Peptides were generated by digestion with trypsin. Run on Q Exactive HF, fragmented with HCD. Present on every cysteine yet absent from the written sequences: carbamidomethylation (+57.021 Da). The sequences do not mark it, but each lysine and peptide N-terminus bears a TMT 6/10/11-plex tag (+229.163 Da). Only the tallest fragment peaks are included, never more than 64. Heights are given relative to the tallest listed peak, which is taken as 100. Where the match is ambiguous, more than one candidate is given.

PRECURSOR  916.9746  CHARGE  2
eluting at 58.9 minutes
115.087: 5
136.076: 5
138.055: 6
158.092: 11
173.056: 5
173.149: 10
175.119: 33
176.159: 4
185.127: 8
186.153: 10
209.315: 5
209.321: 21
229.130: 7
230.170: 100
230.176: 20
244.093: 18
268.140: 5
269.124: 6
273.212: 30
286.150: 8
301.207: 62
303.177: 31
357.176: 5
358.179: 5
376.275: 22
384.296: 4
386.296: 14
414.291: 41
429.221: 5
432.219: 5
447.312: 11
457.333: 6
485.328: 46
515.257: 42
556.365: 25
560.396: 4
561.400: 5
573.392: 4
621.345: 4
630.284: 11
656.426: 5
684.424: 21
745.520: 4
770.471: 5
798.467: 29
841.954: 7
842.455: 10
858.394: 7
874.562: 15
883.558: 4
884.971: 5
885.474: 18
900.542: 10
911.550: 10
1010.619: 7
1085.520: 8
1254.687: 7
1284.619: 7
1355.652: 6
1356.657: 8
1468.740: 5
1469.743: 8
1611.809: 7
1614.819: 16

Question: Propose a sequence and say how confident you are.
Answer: ALAAQNIVEDM[+15.9949]EQR
Reliability: 99%

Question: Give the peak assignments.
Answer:
m/z 230.17: whole tag
m/z 301.21: b1
m/z 485.33: b3
m/z 515.26: y4-CH4SO
m/z 414.29: b2
m/z 175.12: y1
m/z 303.18: y2
m/z 273.21: a1
m/z 798.47: b6
m/z 556.37: b4
m/z 684.42: b5
m/z 386.30: a2
m/z 158.09: y1-NH3
m/z 630.28: y10-H2O 2+
m/z 911.55: b7
m/z 286.15: y2-NH3
m/z 1085.52: y9-CH4SO
m/z 185.13: internal LA
m/z 1356.66: y12-CH4SO 13C
m/z 1469.74: y13-CH4SO 13C
m/z 858.39: y7-CH4SO
m/z 1284.62: y11-CH4SO
m/z 1010.62: b8
m/z 1254.69: b10
m/z 1355.65: y12-CH4SO
m/z 457.33: a3
m/z 884.97: prec-CH4SO 2+
m/z 770.47: a6
m/z 432.22: y3
m/z 1468.74: y13-CH4SO
m/z 656.43: a5
m/z 883.56: a7

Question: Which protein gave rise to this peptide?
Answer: UDP-N-acetylhexosamine pyrophosphorylase (UAP1, Q16222), residues 229 to 242.